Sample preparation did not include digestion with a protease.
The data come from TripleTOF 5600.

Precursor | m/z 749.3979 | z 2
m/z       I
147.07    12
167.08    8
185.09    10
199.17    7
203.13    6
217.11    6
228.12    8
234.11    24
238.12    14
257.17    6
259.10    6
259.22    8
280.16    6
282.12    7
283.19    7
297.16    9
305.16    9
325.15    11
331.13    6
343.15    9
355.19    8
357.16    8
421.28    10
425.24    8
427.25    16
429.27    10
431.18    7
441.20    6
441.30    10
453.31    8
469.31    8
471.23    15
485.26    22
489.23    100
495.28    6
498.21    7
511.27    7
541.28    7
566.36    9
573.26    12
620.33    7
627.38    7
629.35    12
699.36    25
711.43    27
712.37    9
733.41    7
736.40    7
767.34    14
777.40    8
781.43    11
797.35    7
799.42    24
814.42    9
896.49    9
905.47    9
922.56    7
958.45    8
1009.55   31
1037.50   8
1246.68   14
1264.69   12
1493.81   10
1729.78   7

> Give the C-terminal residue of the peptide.
The residue is glutamine (Q).

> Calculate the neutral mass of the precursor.
First m/z − 1.00728, then × 2: 1496.781 Da.

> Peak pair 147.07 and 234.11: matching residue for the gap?
The interval measures 87.04 and matches serine (S), residue mass 87.03.

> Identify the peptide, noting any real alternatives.
LELLASGDPLPSASQ [almost certain, 99%]

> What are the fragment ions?
147.07: y1+, 234.11: y2+, 469.31: b4+, 471.23: y5-H2O+, 489.23: y5+, 627.38: b6+, 699.36: y7+, 781.43: b8-H2O+, 797.35: y8-NH3+, 799.42: b8+, 896.49: b9+, 958.45: y10+, 1009.55: b10+, 1246.68: b13-H2O+, 1264.69: b13+